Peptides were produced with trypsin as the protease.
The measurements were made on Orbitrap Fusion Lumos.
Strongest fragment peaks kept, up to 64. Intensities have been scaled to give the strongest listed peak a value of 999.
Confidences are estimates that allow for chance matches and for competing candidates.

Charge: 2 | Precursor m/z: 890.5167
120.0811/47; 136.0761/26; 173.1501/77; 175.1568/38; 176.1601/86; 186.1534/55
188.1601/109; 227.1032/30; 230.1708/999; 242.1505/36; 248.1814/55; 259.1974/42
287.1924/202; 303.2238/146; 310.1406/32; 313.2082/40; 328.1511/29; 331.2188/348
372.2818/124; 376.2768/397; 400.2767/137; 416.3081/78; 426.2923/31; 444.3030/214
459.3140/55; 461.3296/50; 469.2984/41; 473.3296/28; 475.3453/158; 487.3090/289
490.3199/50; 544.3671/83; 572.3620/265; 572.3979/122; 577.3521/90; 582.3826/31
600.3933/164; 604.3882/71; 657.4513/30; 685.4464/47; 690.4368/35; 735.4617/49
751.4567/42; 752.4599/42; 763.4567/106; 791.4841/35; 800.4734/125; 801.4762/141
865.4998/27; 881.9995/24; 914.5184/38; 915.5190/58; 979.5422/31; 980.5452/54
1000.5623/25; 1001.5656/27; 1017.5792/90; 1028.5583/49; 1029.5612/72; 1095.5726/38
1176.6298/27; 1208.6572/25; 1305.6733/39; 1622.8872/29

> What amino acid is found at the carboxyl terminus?
That is lysine (K).

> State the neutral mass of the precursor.
That works out to 1779.019 Da: (m/z − 1.00728) × 2.

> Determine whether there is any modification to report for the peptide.
Yep: a TMT 6/10/11-plex tag on the N-terminus and a TMT 6/10/11-plex tag on K12.

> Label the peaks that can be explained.
- y1 +K(tmt), 376.2768
- y2 +N, 490.3199
- y3 +S, 577.3521
- y4 +L, 690.4368
- y5 +T, 791.4841
- y7 +PE, 1017.5792
- b1 +(tmt)-G, 287.1924
- b2 +I, 400.2767
- b3 +S, 487.3090
- b4 +I, 600.3933
- b5 +Y, 763.4567
- y7-NH3, 1000.5623
- b3-H2O, 469.2984
- b4-H2O, 582.3826
- a1, 259.1974
- a2, 372.2818
- a3, 459.3140
- a4, 572.3979
- a5, 735.4617
- parent-NH3 2+, 881.9995
- int PET-H2O, 310.1406
- int PET, 328.1511
- imm(Y), 136.0761
- tag ion, 230.1708
- y7-NH3 13C, 1001.5656

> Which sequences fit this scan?
(tmt)-GISIYPETLSNK(tmt)
Certainty: very strong
Looks chimeric with: (tmt)-TLQLDNNFEVK(tmt) (2+, m/z 890.01): b2 444.3030, y2 475.3453, b3 572.3620, y3 604.3882, b4 685.4464, y4 751.4567, b5 800.4734, y5 865.4998, b6 914.5184, y6 979.5422, b7 1028.5583